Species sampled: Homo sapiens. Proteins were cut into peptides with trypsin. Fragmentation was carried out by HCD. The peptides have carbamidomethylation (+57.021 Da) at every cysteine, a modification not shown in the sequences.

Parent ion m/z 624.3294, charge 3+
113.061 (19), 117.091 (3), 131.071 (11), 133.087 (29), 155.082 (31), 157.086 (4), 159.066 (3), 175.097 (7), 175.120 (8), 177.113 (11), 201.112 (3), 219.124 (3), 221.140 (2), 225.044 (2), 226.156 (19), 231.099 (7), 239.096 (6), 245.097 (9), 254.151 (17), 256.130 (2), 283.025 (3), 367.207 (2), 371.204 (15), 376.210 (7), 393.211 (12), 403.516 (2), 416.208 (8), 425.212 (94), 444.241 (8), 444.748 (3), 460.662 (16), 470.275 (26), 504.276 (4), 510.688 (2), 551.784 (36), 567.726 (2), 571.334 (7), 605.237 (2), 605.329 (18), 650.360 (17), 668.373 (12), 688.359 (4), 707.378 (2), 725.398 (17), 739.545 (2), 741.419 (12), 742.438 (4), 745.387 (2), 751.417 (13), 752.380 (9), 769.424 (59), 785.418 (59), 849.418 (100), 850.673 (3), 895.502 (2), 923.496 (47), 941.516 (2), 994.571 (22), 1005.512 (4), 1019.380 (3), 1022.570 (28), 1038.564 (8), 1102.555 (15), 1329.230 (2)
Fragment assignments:
| m/z | ion |
|---|---|
| 175.120 | y1 |
| 504.276 | y4 |
| 605.329 | y5 |
| 849.418 | y7 |
| 425.212 | y7^2+ |
| 1005.512 | y9 |
| 1102.555 | y10 |
| 551.784 | y10^2+ |
| 371.204 | b3 |
| 470.275 | b4 |
| 668.373 | b6 |
| 769.424 | b7 |
| 923.496 | b9 |
| 1022.570 | b10 |
| 785.418 | y7-CH4SO |
| 393.211 | y7-CH4SO^2+ |
| 416.208 | y7-H2O^2+ |
| 1038.564 | y10-CH4SO |
| 650.360 | b6-H2O |
| 751.417 | b7-H2O |
| 376.210 | b7-H2O^2+ |
| 895.502 | a9 |
| 994.571 | a10 |
| 155.082 | int(PG) |
| 245.097 | int(PM[+15.9949]) |
| 254.151 | int(PGV) |
| 256.130 | int(TPG) |
Peptide: RVDVPTTPGVPM[+15.9949]TSLER
Estimated confidence: 99%
PTMs: oxidation on M12 | Molecular formula: C79H135N23O27S | Calculated mass: 1869.9618 Da | Precursor mass error: +2.4 ppm | Precursor neutral mass: 1869.966 Da | Order taken from the database: R1-D3, P5-T6, P11-M12, S14-E16